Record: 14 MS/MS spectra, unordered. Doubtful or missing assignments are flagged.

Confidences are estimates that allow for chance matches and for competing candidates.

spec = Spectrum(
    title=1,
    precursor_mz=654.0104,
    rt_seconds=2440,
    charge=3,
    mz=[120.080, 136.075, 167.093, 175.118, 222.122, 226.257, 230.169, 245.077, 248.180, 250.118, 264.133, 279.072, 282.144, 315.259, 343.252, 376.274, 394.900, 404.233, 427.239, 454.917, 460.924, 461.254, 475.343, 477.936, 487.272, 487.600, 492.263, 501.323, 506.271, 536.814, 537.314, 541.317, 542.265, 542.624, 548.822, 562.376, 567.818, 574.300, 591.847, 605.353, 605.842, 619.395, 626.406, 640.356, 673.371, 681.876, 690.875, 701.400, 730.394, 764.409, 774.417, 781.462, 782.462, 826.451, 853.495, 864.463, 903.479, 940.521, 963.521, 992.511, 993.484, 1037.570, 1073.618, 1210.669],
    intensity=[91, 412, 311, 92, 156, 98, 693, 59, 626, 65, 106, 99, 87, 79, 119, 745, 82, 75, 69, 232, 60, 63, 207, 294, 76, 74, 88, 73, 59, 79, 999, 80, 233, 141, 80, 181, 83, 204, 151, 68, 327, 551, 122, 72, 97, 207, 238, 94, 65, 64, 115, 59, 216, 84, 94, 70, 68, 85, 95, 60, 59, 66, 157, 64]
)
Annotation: y1 +K[+229.1629] (376.274); y4 +QEM (764.409); b4 (574.300); b5 +V (673.371); b6 +T (774.417); b8(2+) +H[+57.0215]D (542.265); intact tag (230.169)
Suggested sequence: [+229.1629]-GTADVTH[+57.0215]DLQEMK[+229.1629]
Est. probability: 40%
Precursor neutral mass: 1959.009 Da

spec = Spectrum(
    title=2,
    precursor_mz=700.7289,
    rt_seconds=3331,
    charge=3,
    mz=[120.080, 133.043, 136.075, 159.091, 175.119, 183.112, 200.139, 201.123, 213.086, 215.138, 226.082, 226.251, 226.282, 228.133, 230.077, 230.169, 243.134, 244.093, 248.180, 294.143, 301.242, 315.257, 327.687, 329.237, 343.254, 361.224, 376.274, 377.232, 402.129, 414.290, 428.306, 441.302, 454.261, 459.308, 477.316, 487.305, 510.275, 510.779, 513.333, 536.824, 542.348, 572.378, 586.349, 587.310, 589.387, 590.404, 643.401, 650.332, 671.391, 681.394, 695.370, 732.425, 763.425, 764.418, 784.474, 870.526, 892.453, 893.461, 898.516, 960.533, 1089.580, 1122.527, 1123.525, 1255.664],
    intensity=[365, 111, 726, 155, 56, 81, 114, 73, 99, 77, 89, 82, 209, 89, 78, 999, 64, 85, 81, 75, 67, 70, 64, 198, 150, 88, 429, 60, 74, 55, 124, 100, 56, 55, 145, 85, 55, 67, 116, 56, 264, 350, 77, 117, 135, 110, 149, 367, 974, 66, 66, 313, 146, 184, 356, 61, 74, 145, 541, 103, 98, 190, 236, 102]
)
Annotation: none
Suggested sequence: none found
Precursor neutral mass: 2099.165 Da

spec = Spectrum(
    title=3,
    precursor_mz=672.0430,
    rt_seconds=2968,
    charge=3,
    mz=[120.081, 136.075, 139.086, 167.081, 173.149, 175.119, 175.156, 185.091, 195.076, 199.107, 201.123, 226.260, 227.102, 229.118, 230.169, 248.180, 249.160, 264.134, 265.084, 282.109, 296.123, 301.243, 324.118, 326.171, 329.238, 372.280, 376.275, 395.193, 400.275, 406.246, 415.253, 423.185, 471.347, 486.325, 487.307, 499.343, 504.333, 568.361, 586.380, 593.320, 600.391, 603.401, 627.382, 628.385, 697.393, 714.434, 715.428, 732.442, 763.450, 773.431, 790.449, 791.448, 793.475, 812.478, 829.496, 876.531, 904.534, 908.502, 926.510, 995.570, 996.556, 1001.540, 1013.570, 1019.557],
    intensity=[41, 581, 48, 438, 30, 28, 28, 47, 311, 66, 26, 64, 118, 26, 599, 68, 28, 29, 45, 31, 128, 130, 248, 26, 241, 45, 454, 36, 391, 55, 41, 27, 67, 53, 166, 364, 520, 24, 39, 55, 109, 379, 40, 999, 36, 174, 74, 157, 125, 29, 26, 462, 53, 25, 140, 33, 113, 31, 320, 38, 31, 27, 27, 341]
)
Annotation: y1 +K[+229.1629] (376.275); y2 +Q (504.333); y3 +V (603.401); y4 +E (732.442); y5 +P (829.496); y5(2+) (415.253); y7 +PS[-18.0106] (995.570); b1 +[+229.1629]-V (329.238); b2 +A (400.275); b3 +V (499.343); b4 +E (628.385); b5 +Y (791.448); b6 +L (904.534); b7 +D (1019.557); y2-18 (486.325); y2-17 (487.307); y3-17 (586.380); y4-18 (714.434); y5-18(2+) (406.246); b5-18 (773.431); b7-18 (1001.540); a1 (301.243); a2 (372.280); a3 (471.347); a4 (600.391); a5 (763.450); a6 (876.531); internal PS[-18.0106]-28 (139.086); internal PS[-18.0106] (167.081); internal PE-28 (199.107); internal VE-28 (201.123); internal PE (227.102); internal VE (229.118); internal PS[-18.0106]P (264.134); internal DPS[-18.0106] (282.109); internal S[-18.0106]PE (296.123); internal LDP (326.171); internal LDPS[-18.0106] (395.193); Y immonium (136.075); intact tag (230.169)
Suggested sequence: [+229.1629]-VAVEYLDPS[-18.0106]PEVQK[+229.1629]
Est. probability: 80%
Other possibilities: [+229.1629]-VAVEYLD[-18.0106]PSPEVQK[+229.1629] [5%]
Precursor neutral mass: 2013.107 Da

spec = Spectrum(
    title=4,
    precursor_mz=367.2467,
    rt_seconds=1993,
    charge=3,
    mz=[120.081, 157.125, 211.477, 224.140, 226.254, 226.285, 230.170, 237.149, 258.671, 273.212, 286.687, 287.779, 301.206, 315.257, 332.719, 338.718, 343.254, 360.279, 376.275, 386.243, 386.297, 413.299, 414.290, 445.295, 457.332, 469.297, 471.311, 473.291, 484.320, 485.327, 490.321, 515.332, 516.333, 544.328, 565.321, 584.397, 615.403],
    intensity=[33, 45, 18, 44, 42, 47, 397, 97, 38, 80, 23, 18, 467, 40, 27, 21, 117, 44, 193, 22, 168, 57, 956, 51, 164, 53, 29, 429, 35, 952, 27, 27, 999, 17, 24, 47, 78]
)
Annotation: y1 +K[+229.1629] (376.275); y2 +S[-18.0106] (445.295); y3 +A (516.333); y3(2+) (258.671); y4 +V (615.403); b1 +[+229.1629]-A (301.206); b2 +L (414.290); b3 +A (485.327); b4 +V (584.397); a1 (273.212); a2 (386.297); a3 (457.332); intact tag (230.170)
Suggested sequence: [+229.1629]-ALAVAS[-18.0106]K[+229.1629]
Est. probability: 90%
Share of listed intensity explained: 77% | Precursor neutral mass: 1098.718 Da

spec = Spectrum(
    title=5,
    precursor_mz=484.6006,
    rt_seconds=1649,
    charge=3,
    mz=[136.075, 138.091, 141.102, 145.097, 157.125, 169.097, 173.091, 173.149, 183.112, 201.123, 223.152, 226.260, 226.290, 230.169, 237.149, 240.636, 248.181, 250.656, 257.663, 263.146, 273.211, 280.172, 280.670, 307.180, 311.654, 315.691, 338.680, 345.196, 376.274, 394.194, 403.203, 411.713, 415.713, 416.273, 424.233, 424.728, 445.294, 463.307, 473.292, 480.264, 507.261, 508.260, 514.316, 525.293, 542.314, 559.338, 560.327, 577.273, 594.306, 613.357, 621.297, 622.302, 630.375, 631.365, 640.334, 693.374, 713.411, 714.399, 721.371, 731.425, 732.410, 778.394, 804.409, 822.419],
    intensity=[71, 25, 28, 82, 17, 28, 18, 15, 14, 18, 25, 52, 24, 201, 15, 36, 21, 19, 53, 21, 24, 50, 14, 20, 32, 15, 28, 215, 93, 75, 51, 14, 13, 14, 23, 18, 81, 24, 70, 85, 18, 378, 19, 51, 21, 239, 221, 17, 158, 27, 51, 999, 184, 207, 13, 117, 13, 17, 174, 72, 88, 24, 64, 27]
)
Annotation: y1 +K[+229.1629] (376.274); y2 +S[-18.0106] (445.294); y2(2+) (223.152); y3 +N (559.338); y3(2+) (280.172); y4 +A (630.375); y4(2+) (315.691); y5 +T (731.425); b1 +[+229.1629]-D (345.196); b2 +Y (508.260); b3 +N (622.302); b4 +V (721.371); b5 +T (822.419); y3-17 (542.314); y4-17 (613.357); y4-17(2+) (307.180); y5-18 (713.411); y5-17 (714.399); b5-18 (804.409); a2 (480.264); a3 (594.306); a4 (693.374); internal TA-28 (145.097); internal TA (173.091); internal VT-18 (183.112); internal VT (201.123); Y immonium (136.075); intact tag (230.169)
Suggested sequence: [+229.1629]-DYNVTANS[-18.0106]K[+229.1629]
Est. probability: 90%
Share of listed intensity explained: 70% | Precursor neutral mass: 1450.780 Da

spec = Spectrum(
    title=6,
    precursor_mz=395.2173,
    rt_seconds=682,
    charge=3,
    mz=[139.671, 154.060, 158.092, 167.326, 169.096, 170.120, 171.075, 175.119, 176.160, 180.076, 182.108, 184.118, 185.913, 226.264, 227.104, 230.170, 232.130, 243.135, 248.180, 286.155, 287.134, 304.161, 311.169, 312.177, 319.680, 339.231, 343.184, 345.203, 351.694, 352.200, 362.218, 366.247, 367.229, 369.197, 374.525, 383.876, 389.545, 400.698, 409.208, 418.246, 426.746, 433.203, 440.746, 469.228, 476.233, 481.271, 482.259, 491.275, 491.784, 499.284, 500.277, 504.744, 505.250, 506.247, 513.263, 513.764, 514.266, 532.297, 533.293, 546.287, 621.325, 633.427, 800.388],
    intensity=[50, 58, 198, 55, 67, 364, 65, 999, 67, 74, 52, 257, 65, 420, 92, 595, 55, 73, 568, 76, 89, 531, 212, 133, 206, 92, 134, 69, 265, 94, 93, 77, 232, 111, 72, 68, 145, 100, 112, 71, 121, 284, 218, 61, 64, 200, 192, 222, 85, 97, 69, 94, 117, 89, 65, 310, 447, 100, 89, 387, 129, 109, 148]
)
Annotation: y1 +R (175.119); y2 +E (304.161); y3 +E (433.203); y4 +L (546.287); y5(2+) +R (351.694); y6(2+) +N[+0.9840] (409.208); b1 +[+229.1629]-H (367.229); b1(2+) (184.118); b2 +N[+0.9840] (482.259); b3(2+) +R (319.680); b5(2+) +LE (440.746); y1-17 (158.092); y2-18 (286.155); y2-17 (287.134); y5-17(2+) (343.184); y6-17 (800.388); y6-17(2+) (400.698); b3-17 (621.325); b3-17(2+) (311.169); a1 (339.231); prec-17(3+) (389.545); internal LE (243.135); intact tag (230.170)
Suggested sequence: [+229.1629]-HN[+0.9840]RLEER
Est. probability: 80%
Other possibilities: [+229.1629]-HRDLEER [15%]
Precursor neutral mass: 1182.630 Da

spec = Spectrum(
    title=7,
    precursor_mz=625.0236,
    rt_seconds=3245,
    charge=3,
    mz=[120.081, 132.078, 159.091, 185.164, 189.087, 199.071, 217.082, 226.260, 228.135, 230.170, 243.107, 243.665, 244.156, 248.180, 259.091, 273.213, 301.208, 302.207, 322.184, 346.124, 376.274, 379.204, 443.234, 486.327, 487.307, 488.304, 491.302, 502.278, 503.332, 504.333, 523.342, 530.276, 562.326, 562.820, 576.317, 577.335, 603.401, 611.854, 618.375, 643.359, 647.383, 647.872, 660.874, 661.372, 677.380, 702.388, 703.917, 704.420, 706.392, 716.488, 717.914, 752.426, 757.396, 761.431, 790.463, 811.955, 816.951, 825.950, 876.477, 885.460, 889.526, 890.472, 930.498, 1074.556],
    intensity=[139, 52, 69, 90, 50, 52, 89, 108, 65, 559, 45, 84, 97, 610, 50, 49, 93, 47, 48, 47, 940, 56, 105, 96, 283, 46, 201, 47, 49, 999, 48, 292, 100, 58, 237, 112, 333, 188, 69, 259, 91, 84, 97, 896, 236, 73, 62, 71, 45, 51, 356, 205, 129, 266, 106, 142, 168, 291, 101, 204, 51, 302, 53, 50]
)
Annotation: y1 +K[+229.1629] (376.274); y2 +D (491.302); y3 +W (677.380); y4 +L (790.463); y5 +V (889.526); b3 +[+229.1629]-NN[+0.9840]A (530.276); b4 +L (643.359); b5 +N (757.396); b6 +Q (885.460); a3 (502.278); W immonium (159.091); intact tag (230.170)
Suggested sequence: [+229.1629]-NN[+0.9840]ALNQVVLWDK[+229.1629]
Est. probability: 55%
Other possibilities: [+229.1629]-N[+0.9840]NALNQVVLWDK[+229.1629] [45%]
Precursor neutral mass: 1872.049 Da

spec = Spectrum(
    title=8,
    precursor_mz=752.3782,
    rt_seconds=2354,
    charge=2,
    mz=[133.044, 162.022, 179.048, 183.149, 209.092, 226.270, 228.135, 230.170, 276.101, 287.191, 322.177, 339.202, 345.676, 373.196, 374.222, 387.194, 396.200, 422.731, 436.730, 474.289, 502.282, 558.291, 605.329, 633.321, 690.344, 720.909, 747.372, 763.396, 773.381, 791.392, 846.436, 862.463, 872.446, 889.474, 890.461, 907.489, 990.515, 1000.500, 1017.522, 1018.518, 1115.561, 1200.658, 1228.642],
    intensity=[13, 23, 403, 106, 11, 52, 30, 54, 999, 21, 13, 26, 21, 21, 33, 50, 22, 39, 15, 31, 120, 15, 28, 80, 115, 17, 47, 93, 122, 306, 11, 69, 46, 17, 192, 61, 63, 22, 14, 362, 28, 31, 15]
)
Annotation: y1 +C[+57.0215] (179.048); y2 +P (276.101); b1 +[+229.1629]-G (287.191); b2 +S (374.222); b3 +Q (502.282); b4 +M (633.321); b5 +G (690.344); b6 +T (791.392); b7 +V (890.461); b8 +Q (1018.518); b9 +P (1115.561); b10 +I (1228.642); b6-18 (773.381); b7-18 (872.446); b8-18 (1000.500); a3 (474.289); a4 (605.329); a6 (763.396); a7 (862.463); a10 (1200.658); internal VQ (228.135); internal QPI (339.202); C(cam) immonium (133.044); intact tag (230.170)
Suggested sequence: [+229.1629]-GSQMGTVQPIPC[+57.0215]
Est. probability: 99%
Share of listed intensity explained: 84% | Precursor neutral mass: 1502.742 Da

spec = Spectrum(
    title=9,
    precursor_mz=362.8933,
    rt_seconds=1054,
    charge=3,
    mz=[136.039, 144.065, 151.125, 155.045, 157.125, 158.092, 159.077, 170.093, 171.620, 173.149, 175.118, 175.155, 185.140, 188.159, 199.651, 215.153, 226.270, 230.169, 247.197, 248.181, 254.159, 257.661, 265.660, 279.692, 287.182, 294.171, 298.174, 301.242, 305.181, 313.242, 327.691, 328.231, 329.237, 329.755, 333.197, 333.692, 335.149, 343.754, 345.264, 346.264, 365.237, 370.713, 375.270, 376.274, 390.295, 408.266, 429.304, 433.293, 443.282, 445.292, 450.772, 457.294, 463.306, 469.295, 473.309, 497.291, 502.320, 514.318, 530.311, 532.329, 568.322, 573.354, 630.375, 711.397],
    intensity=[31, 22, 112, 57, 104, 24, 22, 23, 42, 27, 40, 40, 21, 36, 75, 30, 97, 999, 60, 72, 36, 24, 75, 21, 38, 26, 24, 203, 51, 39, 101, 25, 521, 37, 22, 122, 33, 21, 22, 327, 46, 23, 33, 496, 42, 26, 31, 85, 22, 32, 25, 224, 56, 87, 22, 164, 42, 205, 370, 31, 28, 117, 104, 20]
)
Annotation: y1 +K[+229.1629] (376.274); y2 +G (433.293); y3 +S[-18.0106] (502.320); y4 +A (573.354); y4(2+) (287.182); y5 +G (630.375); b1 +[+229.1629]-V (329.237); b2 +Q (457.294); b3 +G (514.318); b6 +AS[-18.0106]G (711.397); y6-18(2+) (370.713); b3-17 (497.291); b4-17 (568.322); a1 (301.242); a2 (429.304); intact tag (230.169)
Suggested sequence: [+229.1629]-VQGAS[-18.0106]GK[+229.1629]
Est. probability: 90%
Share of listed intensity explained: 55% | Precursor neutral mass: 1085.658 Da

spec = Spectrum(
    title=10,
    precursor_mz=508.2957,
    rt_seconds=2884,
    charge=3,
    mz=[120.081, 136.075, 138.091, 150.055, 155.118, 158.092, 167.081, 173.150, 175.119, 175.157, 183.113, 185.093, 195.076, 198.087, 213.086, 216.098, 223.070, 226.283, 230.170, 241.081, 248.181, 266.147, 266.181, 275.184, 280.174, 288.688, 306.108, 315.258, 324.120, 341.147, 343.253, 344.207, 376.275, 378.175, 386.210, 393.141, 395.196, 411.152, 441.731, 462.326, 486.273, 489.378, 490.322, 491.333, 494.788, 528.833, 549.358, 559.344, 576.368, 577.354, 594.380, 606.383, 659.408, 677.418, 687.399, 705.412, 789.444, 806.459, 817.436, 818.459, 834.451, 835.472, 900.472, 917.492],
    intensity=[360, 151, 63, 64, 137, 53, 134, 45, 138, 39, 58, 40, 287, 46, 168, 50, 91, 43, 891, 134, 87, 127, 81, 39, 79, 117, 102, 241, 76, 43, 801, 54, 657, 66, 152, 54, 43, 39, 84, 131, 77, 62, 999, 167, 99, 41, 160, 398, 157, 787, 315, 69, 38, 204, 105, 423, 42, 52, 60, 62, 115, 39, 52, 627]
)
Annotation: none
Suggested sequence: unknown
Precursor neutral mass: 1521.865 Da

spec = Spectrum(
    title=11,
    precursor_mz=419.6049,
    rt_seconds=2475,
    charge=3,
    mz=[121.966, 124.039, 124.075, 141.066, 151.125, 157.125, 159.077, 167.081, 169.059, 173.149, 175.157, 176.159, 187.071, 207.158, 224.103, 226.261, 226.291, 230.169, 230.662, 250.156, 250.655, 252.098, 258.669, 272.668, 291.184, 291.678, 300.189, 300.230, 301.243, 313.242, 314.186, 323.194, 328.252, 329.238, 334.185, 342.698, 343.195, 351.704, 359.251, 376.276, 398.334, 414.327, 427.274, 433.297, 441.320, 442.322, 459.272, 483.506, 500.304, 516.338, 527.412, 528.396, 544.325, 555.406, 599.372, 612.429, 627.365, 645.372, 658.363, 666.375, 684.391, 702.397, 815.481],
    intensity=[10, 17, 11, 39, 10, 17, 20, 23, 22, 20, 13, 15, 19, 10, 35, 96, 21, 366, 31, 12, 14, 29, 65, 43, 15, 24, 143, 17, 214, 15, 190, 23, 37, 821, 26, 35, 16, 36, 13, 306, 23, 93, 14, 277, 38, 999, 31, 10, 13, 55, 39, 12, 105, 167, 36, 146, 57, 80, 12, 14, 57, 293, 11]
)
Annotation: y1 +K[+229.1629] (376.276); y2 +G (433.297); y3 +T[-18.0106] (516.338); y3(2+) (258.669); y4 +E (645.372); y4(2+) (323.194); y5 +G (702.397); y5(2+) (351.704); y6 +L (815.481); b1 +[+229.1629]-V (329.238); b2 +L (442.322); b3 +L (555.406); b4 +G (612.429); y1-17 (359.251); y3-17(2+) (250.156); y4-18 (627.365); y4-18(2+) (314.186); y5-18 (684.391); y5-18(2+) (342.698); a1 (301.243); a2 (414.327); a3 (527.412); internal T[-18.0106]G (141.066); internal GE-28 (159.077); internal GE-18 (169.059); internal GE (187.071); intact tag (230.169)
Suggested sequence: [+229.1629]-VLLGET[-18.0106]GK[+229.1629]
Est. probability: 90%
Share of listed intensity explained: 81% | Precursor neutral mass: 1255.793 Da

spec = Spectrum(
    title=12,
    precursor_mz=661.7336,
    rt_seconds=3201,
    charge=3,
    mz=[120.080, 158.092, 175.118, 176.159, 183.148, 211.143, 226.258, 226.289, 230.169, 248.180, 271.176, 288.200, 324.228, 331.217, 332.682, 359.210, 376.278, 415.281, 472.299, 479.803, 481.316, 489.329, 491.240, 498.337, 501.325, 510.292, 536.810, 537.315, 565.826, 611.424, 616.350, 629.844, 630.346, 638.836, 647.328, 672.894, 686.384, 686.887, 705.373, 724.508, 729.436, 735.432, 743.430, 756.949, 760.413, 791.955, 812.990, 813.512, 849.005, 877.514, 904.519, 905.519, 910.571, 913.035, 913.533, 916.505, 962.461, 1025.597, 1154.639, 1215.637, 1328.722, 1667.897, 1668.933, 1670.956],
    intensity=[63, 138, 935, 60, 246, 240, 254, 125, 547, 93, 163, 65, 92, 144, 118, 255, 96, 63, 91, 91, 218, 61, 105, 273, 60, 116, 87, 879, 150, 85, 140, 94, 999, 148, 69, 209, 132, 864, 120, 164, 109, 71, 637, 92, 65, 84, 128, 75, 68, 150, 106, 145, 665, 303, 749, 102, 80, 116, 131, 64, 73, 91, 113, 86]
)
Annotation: y1 +R (175.118); y2 +L (288.200); y4 +PI (498.337); y5 +L (611.424); y6 +L (724.508); y8 +GE (910.571); y9 +N[+0.9840] (1025.597); y10 +E (1154.639); y12(2+) +LK[+229.1629] (812.990); b1 +[+229.1629]-E (359.210); b2 +L (472.299); b3(2+) +K[+229.1629] (415.281); b4(2+) +E (479.803); b5(2+) +N[+0.9840] (537.315); b6(2+) +G (565.826); b7(2+) +E (630.346); b8(2+) +L (686.887); b9(2+) +L (743.430); b10(2+) +P (791.955); y1-17 (158.092); y2-17 (271.176); y4-17 (481.316); a1 (331.217); internal LP-28 (183.148); internal LP (211.143); internal LLP (324.228); intact tag (230.169)
Suggested sequence: [+229.1629]-ELK[+229.1629]EN[+0.9840]GELLPILR
Est. probability: 99%
Share of listed intensity explained: 64% | Precursor neutral mass: 1982.179 Da

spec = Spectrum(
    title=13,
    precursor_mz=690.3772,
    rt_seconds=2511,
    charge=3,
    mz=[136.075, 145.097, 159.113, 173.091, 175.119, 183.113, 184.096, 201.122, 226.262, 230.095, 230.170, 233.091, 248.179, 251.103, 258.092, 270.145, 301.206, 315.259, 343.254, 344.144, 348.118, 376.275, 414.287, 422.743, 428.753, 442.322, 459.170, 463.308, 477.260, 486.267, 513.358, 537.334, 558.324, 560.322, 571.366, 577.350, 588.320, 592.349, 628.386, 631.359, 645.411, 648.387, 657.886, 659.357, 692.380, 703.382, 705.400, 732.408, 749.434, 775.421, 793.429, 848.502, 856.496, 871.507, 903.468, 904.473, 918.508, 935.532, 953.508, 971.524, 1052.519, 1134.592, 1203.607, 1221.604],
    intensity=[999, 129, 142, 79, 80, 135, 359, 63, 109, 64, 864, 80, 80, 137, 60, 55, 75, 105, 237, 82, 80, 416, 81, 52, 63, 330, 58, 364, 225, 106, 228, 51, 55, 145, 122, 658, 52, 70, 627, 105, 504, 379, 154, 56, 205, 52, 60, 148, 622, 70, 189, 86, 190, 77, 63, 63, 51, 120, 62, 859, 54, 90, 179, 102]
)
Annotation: y1 +K[+229.1629] (376.275); y2 +S (463.308); y3 +N (577.350); y4 +A (648.387); y5 +T (749.434); y6 +V (848.502); y7 +S (935.532); b1 +[+229.1629]-I (343.254); b2 +V (442.322); b3 +A (513.358); b4 +D (628.386); b5 +K[+100.0160] (856.496); b5(2+) (428.753); b6 +D (971.524); b6(2+) (486.267); b7 +Y (1134.592); y3-17 (560.322); y4-17 (631.359); y5-17 (732.408); y7-17 (918.508); b6-18 (953.508); b6-18(2+) (477.260); b8-18 (1203.607); a1 (315.259); internal TA-28 (145.097); internal TA (173.091); internal VT-18 (183.113); internal VT (201.122); internal YS-18 (233.091); internal YS (251.103); internal DK[+100.0160] (344.144); internal DK[+100.0160]D (459.170); Y immonium (136.075); intact tag (230.170)
Suggested sequence: [+229.1629]-IVADK[+100.0160]DYSVTANSK[+229.1629]
Est. probability: 90%
Share of listed intensity explained: 74% | Precursor neutral mass: 2068.110 Da

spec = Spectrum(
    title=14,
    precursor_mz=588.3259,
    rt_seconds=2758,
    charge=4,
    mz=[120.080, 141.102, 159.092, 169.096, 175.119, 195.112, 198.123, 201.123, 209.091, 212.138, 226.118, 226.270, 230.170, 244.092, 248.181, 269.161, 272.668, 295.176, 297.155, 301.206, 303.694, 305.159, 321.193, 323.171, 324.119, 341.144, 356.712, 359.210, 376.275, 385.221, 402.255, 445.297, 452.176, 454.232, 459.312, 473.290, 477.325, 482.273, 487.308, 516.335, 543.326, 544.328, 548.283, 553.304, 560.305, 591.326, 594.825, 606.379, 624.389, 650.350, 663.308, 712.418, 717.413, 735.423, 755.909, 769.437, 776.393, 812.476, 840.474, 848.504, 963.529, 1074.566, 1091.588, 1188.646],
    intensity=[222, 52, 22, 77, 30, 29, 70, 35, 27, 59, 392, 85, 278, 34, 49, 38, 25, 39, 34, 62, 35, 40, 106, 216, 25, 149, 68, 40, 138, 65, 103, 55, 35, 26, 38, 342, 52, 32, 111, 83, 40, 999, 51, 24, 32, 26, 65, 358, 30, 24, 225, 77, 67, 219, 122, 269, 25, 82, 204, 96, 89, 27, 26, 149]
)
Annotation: none
Suggested sequence: none found
Precursor neutral mass: 2349.274 Da

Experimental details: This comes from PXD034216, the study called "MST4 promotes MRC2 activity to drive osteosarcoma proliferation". Source organism: Homo sapiens. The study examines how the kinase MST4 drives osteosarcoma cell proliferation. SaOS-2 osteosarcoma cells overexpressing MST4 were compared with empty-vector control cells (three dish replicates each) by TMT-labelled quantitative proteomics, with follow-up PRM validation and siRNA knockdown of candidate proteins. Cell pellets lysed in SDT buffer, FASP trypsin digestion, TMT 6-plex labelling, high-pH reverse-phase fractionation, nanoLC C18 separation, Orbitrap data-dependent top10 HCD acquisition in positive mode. Experimental condition: strain: SaOS-2; material: osteosarcoma cells; tmt mix: MST4 overexpression and empty vector control, three replicates each. Cleavage enzyme: trypsin. Fragmentation: HCD; instrument: Orbitrap Fusion.